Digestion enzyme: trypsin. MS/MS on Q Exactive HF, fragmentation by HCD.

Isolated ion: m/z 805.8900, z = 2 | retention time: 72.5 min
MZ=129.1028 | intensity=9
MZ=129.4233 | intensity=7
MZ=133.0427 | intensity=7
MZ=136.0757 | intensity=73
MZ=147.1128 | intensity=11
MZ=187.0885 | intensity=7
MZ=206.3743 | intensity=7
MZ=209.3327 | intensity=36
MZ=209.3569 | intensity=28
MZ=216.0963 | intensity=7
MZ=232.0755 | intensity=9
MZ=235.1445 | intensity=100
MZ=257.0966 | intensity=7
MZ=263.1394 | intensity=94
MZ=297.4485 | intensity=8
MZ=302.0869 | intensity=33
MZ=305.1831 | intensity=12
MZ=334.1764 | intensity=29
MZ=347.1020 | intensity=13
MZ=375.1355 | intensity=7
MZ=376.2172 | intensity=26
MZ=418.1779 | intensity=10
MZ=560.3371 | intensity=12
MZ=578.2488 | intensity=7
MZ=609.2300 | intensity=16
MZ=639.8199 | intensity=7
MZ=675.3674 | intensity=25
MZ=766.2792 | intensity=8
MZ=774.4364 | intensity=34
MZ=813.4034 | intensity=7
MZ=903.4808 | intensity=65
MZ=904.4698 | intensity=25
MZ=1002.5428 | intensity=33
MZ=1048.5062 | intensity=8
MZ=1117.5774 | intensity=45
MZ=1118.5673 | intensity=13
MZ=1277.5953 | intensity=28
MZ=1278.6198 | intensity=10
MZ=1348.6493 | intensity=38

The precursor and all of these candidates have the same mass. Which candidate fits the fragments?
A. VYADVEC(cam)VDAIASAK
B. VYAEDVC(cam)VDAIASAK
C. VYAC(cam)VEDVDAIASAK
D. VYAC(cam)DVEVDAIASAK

D, namely VYAC(cam)DVEVDAIASAK.

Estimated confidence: 0.99
Annotated peaks:
129.1028: y1-18
133.0427: imm. C(cam)
136.0757: imm. Y
147.1128: y1
232.0755: int AC(cam)
235.1445: a2
263.1394: b2
305.1831: y3
334.1764: b3
347.1020: int AC(cam)D
375.1355: int C(cam)DV
376.2172: y4
560.3371: y6
609.2300: b5
675.3674: y7
774.4364: y8
903.4808: y9
1002.5428: y10
1117.5774: y11
1277.5953: y12
1348.6493: y13